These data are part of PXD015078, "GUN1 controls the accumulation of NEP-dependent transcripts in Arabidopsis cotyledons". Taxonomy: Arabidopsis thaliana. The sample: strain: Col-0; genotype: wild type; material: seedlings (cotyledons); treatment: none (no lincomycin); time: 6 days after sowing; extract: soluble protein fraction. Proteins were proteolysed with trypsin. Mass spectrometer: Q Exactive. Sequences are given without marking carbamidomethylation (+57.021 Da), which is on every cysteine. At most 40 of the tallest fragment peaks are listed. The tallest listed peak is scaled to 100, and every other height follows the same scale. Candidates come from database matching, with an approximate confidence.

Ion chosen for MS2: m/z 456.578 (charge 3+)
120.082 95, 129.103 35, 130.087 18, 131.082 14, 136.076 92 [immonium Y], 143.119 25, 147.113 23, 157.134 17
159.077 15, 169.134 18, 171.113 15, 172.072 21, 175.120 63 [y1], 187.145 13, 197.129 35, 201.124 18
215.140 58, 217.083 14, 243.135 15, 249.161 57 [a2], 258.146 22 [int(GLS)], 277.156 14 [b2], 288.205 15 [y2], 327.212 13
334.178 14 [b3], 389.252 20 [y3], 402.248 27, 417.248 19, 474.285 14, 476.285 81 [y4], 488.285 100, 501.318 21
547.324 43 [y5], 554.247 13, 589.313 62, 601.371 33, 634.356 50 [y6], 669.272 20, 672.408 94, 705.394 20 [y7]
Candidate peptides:
* YIGLSEASASTIR - near certain, 99%
Mods: none
Intensity explained: 36%
Cleavages seen: 9 of 12
Order not shown by the fragments: Y1-I2, L4-E6